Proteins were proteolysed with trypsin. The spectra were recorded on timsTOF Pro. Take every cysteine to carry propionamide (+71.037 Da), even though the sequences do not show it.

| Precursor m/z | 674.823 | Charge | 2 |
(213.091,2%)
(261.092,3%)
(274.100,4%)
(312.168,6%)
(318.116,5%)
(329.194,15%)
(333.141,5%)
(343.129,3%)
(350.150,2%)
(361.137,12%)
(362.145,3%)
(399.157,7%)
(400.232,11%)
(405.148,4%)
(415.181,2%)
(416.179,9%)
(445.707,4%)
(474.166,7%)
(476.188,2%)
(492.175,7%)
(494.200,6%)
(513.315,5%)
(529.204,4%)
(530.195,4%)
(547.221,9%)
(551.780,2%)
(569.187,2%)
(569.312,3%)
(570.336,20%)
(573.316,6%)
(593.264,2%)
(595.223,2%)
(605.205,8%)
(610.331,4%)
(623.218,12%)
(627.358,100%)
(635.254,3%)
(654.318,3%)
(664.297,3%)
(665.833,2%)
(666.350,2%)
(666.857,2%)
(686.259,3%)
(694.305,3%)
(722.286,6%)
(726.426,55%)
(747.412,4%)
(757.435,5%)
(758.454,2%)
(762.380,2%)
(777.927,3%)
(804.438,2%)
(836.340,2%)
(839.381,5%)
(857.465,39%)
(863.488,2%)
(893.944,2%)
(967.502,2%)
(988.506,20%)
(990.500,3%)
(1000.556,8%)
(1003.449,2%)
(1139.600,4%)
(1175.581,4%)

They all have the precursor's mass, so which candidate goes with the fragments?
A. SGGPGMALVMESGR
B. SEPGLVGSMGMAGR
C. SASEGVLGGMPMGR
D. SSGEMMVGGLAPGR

Choose D, SSGEMMVGGLAPGR. Count the b and y ions that match: 0 for A, 0 for B, 0 for C and 12 for D.

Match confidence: 0.99
Fragment ions: {"627.358": "y(7)", "726.426": "y(8)", "857.465": "y(9)", "988.506": "y(10)", "570.336": "y(6)", "329.194": "y(3)", "623.218": "b(6)", "361.137": "b(4)", "400.232": "y(4)", "605.205": "b(6)-H2O", "492.175": "b(5)", "474.166": "b(5)-H2O", "312.168": "y(3)-NH3", "722.286": "b(7)", "513.315": "y(5)", "333.141": "a(4)", "610.331": "y(7)-NH3", "343.129": "b(4)-H2O", "261.092": "int. EM", "595.223": "a(6)"}